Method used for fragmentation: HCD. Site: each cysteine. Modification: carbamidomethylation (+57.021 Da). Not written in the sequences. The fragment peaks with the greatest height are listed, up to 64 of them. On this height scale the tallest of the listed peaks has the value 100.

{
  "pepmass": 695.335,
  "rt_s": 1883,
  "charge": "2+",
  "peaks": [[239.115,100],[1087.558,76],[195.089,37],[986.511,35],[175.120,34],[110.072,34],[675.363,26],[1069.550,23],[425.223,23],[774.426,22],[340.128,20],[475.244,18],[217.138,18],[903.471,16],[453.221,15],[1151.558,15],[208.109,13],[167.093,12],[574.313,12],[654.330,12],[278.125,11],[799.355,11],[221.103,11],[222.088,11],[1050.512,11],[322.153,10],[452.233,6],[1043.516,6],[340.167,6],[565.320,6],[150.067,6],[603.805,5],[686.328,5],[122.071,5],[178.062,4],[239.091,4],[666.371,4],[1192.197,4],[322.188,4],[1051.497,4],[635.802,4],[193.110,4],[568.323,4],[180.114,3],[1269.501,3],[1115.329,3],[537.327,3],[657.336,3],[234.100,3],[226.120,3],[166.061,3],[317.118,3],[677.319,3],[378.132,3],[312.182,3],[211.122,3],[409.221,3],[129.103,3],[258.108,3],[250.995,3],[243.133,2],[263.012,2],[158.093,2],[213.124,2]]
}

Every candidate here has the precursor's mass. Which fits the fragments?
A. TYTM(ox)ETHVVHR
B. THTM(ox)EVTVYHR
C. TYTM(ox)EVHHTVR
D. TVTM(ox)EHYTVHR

Candidate B: THTM(ox)EVTVYHR.

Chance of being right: 0.99
Peak identities: imm(H) 110.072, y1-NH3 158.093, y1 175.120, a2 211.122, b2-H2O 221.103, b2 239.115, y2 312.182, b3-H2O 322.153, b3 340.167, int TM(ox)E 378.132, y7(2+) 452.233, y3 475.244, y4 574.313, y10-H2O(2+) 635.802, y5 675.363, parent-H2O(2+) 686.328, y6 774.426, y7 903.471, y8-CH4SO 986.511, y8 1050.512, y9-CH4SO 1087.558, y9 1151.558